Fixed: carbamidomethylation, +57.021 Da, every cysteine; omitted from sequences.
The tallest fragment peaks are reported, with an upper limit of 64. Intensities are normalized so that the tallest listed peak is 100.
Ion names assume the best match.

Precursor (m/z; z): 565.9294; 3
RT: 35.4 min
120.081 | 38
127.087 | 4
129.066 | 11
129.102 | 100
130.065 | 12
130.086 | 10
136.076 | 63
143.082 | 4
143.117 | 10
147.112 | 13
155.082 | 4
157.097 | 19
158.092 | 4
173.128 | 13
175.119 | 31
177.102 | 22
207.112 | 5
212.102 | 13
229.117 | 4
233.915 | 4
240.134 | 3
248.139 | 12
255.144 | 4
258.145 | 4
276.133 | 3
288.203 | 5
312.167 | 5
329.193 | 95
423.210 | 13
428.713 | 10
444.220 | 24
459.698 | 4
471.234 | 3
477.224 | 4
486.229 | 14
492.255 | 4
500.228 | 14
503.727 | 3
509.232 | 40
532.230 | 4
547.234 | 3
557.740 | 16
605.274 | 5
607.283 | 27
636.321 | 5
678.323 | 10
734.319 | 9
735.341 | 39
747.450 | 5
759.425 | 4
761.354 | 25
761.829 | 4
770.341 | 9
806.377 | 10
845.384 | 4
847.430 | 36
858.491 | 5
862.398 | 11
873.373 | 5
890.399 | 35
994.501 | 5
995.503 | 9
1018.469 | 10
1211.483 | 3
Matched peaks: 120.081 (F immonium), 127.087 (internal GP-CO), 129.066 (internal AG), 129.102 (a1), 136.076 (Y immonium), 155.082 (internal GP), 157.097 (b1), 158.092 (y1-NH3), 175.119 (y1), 255.144 (y2-NH3), 312.167 (y3-NH3), 329.193 (y3), 444.220 (y4), 459.698 (y9-NH3^2+), 607.283 (y5), 678.323 (y6), 735.341 (y7), 761.354 (b6), 761.829 (y14-NH3^2+), 770.341 (y14^2+), 806.377 (y8), 862.398 (a7), 873.373 (b7-NH3), 890.399 (b7)
Peptide: (+43.01)-IFRDGEEAGAYDGPR
Conf.: 99%
Mods: carbamylation on the N-terminus
Theoretical neutral mass: 1694.7649 Da
Matched intensity: 61%
Bond coverage: 9 of 14
Protein: Protein disulfide-isomerase A3 (PDIA3, P30101)
Taxon: Homo sapiens
Measured neutral mass: 1694.766 Da
Residues the ladder does not order: F2-E6, G13-P14

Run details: Sample: Homo sapiens. Recorded for this sample: material: lung tissue; clinical group: lung squamous cell carcinoma tumor; method: label-free LC-MS/MS, Q Exactive, basic reversed-phase fractionation; fraction: bRPLC fraction 03. Enzyme used for proteolysis: trypsin. Fragmentation by HCD.